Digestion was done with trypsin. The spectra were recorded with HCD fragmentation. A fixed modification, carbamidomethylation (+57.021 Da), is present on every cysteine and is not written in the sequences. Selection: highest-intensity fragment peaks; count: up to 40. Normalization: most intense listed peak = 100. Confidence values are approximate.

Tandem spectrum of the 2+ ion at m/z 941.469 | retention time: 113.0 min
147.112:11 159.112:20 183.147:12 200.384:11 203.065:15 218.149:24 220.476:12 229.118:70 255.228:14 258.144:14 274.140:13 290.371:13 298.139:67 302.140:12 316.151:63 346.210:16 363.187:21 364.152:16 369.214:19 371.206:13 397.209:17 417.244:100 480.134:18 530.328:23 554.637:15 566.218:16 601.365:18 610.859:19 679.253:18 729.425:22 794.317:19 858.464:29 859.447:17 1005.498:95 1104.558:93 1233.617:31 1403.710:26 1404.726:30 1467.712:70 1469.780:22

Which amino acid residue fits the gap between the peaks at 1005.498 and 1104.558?
The observed gap, 99.060, agrees with the residue mass of valine (V), 99.068.

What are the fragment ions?
* 147.112 = y1 +K
* 218.149 = y2 +A
* 346.210 = y3 +Q
* 417.244 = y4 +A
* 530.328 = y5 +L
* 601.365 = y6 +A
* 729.425 = y7 +Q
* 858.464 = y8 +E
* 1005.498 = y9 +M[Oxidation]
* 1104.558 = y10 +V
* 1233.617 = y11 +E
* 1467.712 = y13 +SF
* 229.118 = b2 +ID
* 316.151 = b3 +S
* 1403.710 = y13-CH4SO
* 298.139 = b3-H2O
* 397.209 = b4-H2O
* 203.065 = int DS
* 274.140 = int SVS

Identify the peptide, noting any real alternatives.
IDSVSFEVM[Oxidation]EQALAQAK
Probability: 99%

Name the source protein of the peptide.
Polyribonucleotide nucleotidyltransferase (pnp, Q6MMS2, Bdellovibrio bacteriovorus), residues 514 to 530.